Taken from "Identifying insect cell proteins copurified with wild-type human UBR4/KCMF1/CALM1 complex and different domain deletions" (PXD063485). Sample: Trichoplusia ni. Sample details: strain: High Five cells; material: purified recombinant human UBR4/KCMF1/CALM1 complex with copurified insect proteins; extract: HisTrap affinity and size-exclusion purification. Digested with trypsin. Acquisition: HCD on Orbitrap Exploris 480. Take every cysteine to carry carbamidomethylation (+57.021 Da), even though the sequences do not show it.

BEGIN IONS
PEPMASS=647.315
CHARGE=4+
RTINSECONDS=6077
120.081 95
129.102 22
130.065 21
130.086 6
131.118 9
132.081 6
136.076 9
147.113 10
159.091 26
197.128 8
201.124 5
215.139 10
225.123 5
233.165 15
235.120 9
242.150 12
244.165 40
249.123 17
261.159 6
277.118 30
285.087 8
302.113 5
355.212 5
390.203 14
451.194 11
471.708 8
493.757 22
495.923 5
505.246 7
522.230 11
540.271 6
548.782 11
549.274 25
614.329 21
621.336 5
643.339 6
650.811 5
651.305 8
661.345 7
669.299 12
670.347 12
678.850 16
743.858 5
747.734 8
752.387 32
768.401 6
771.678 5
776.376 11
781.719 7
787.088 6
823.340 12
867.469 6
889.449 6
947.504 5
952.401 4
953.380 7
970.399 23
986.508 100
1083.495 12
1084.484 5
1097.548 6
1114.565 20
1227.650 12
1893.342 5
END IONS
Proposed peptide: WDPHTDAFLFEIQPLDRPCTK - confident, 99%
Modified residues: only the fixed ones
Elemental formula: C118H172N30O34S
Explained intensity: 73%
Residues the ladder does not order: W1-D2, P3-A7, P18-T20
Fragment ions: [(120.081, "imm. F"), (129.102, "y1-H2O"), (130.086, "y1-NH3"), (147.113, "y1"), (159.091, "imm. W"), (233.165, "FL-CO internal"), (235.120, "PH internal"), (242.150, "IQ internal"), (249.123, "FE-CO internal"), (261.159, "FL internal"), (277.118, "FE internal"), (302.113, "b2"), (390.203, "LFE internal"), (451.194, "DPHT internal"), (493.757, "y8^2"), (505.246, "y4"), (522.230, "PHTDA internal"), (548.782, "y9-H2O^2"), (549.274, "y9-NH3^2"), (614.329, "y10^2"), (643.339, "y5-H2O"), (661.345, "y5"), (669.299, "PHTDAF internal"), (678.850, "y11^2"), (752.387, "y12^2"), (776.376, "y6"), (823.340, "b7"), (889.449, "y7"), (952.401, "b8-H2O"), (970.399, "b8"), (986.508, "y8"), (1083.495, "b9"), (1097.548, "y9-NH3"), (1114.565, "y9"), (1227.650, "y10")]